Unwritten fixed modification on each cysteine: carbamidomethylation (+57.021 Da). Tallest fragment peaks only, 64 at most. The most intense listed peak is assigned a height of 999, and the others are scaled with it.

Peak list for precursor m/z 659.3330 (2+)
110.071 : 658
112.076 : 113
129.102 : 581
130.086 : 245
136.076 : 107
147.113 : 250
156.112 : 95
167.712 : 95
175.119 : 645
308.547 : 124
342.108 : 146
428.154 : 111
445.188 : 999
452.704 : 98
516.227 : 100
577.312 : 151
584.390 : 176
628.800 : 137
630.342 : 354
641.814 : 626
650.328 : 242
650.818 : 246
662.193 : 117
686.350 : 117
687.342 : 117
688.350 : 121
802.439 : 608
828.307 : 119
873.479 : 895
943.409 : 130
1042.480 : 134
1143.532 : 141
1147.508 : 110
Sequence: [Delta:H(2)C(2)]-RM[Oxidation]DAPTSAAVTR
Match probability: 0.40
Fragment matches: y1 = 175.12 | y8 = 802.44 | y9 = 873.48 | b3 = 445.19 | b4 = 516.23 | b10 = 1042.48 | b11 = 1143.53 | y7-NH3 = 688.35 | b3-NH3 = 428.15 | prec-H2O^2 = 650.33 | prec-NH3^2 = 650.82

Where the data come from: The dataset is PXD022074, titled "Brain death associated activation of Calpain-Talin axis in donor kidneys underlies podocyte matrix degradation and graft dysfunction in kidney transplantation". Organism: Homo sapiens. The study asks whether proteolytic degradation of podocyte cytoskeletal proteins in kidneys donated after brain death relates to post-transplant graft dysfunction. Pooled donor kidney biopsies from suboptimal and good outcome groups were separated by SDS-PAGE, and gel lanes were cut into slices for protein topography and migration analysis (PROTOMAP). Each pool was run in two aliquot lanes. Digestion of the proteins employed trypsin. The instrument in this experiment was Q Exactive HF.